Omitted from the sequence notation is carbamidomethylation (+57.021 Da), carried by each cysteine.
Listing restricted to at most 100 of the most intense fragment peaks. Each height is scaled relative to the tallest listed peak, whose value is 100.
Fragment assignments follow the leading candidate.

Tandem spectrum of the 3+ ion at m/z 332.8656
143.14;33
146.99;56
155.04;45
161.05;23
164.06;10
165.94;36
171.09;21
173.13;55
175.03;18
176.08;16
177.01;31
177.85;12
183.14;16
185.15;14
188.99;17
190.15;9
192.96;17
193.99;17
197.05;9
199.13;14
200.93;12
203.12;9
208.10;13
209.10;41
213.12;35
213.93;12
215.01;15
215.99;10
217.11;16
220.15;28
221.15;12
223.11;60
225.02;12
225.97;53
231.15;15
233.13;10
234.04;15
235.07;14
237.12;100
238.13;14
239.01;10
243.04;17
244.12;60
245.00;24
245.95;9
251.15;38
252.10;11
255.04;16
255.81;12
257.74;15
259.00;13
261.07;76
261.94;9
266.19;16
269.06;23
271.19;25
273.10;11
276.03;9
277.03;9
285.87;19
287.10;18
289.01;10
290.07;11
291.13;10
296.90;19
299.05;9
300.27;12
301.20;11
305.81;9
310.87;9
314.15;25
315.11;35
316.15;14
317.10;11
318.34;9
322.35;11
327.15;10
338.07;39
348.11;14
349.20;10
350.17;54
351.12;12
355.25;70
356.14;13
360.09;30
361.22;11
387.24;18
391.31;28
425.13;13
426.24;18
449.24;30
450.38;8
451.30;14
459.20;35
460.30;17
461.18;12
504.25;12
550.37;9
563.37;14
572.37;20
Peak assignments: {"146.99": "y1", "261.07": "y2", "360.09": "y3", "459.20": "y4", "572.37": "y5", "355.25": "y6 2+", "188.99": "b2", "425.13": "b4", "213.12": "b4 2+", "361.22": "y3 isotope"}
Plausible peptides:
  STVHIVVNK | confident, 98%
Molecular formula: C44H77N13O13 | Monoisotopic mass: 995.5764 Da | Share of listed intensity explained: 17% | Backbone bonds with an ion: 7 of 8 | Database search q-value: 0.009 | Protein match: non-specific serine/threonine protein kinase (HMPREF0389_00441, D6GS84) | Protein positions: 545-553 | Species: Filifactor alocis | Measured neutral mass: 995.575 Da | Stretches of unproven order: S1-T2

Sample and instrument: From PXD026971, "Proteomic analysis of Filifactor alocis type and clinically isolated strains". Sample from Filifactor alocis. The study compares the whole proteomes of a Filifactor alocis reference strain and nine clinical oral isolates by label-free quantification, in triplicate cultures per strain. Strains carrying the RTX toxin gene ftxA are compared with strains lacking it. Sample details: material: cells; medium: fastidious anaerobe agar; time: 3 days; extract: tryptic digest (PreOmics iST). The digesting enzyme was trypsin. Fragmentation by HCD; spectra measured on Orbitrap Fusion. Expect fragment mass errors of up to 0.5 m/z.